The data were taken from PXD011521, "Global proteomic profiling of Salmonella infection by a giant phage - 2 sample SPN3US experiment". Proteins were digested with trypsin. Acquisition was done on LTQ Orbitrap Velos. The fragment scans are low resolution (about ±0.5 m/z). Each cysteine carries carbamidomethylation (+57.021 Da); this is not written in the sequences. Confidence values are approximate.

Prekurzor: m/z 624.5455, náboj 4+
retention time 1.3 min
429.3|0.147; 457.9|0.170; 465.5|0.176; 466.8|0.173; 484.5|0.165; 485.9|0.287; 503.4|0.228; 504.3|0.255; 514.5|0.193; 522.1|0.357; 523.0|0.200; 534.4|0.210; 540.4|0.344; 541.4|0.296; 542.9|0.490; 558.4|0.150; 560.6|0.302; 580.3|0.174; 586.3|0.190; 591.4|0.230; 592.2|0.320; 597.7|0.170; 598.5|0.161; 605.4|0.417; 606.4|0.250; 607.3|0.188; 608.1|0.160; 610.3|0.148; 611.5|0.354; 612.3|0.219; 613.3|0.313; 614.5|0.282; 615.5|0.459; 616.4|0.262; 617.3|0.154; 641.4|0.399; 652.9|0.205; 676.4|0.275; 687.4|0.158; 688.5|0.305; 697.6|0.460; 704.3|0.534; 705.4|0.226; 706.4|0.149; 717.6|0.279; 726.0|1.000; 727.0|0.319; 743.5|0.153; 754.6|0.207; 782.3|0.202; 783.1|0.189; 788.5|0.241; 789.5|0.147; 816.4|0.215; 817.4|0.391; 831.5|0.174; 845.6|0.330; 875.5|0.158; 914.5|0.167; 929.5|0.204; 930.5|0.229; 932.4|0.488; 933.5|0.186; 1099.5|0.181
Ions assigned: y4 (540.4), y5 +T (641.4), y6 +F (788.5), y7 +S (875.5), y8 +G (932.4), b7^2 (485.9), b8^2 +N (542.9), b9^2 +P (591.4), b11^2 +LG (676.4), b12^2 +V (726.0), b15-H2O^2 (845.6), y6+i (789.5), y8+i (933.5)
Peptide: YRYEQDDNPLGVIGSFTYTEK
Probability: 99%
Molecular formula: C112H163N27O38 | Monoisotopic mass: 2494.1652 Da | Mass error: -4.9 ppm | Precursor neutral mass: 2494.153 Da | Stretches of unproven order: Y1-D7, L10-G11, Y18-K21